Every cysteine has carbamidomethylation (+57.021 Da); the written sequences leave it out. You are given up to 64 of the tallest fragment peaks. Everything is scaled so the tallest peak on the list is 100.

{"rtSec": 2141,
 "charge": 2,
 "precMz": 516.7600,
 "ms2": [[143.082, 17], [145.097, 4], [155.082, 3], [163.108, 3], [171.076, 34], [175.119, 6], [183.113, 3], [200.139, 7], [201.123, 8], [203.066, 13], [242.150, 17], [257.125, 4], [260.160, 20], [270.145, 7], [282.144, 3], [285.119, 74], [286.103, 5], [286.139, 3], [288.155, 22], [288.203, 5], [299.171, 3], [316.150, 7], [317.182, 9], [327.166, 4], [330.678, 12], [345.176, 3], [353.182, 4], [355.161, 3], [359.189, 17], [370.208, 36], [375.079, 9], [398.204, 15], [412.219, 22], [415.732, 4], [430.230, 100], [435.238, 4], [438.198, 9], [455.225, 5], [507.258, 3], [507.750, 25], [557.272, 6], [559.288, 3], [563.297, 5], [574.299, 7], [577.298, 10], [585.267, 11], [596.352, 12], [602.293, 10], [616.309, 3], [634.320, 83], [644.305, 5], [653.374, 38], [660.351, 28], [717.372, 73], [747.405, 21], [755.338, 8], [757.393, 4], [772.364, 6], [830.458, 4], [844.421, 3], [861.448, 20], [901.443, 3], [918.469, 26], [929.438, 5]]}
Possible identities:
* SDLGPQM[Oxidation]LR 0.99
Modified residues: oxidation on M7
Chemical formula: C42H73N13O15S
Calculated mass: 1031.5070 Da
Mass error: -1.5 ppm
Matched intensity: 27%
Bonds covered: 7 of 8
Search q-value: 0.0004
From protein: Cartilage oligomeric matrix protein (COMP, P49747)
Location: 28-36
Termini: one end was not made by the enzyme
Residues whose order the peaks leave open: S1-D2
Peak annotations: y1 = 175.119 | b2 = 203.066 | int. DLG = 286.139 | a3 = 288.155 | y2 = 288.203 | b3 = 316.150 | y5^2 = 330.678 | b4-H2O = 355.161 | y6^2 = 359.189 | y7^2 = 415.732 | y3 = 435.238 | y4 = 563.297 | y5-CH4SO = 596.352 | y6-CH4SO = 653.374 | y5 = 660.351 | y6 = 717.372 | y7 = 830.458

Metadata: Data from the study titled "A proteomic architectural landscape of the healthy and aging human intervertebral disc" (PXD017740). The sample analysed here came from Homo sapiens. Digested with trypsin. These are HCD spectra acquired on Orbitrap Fusion Lumos.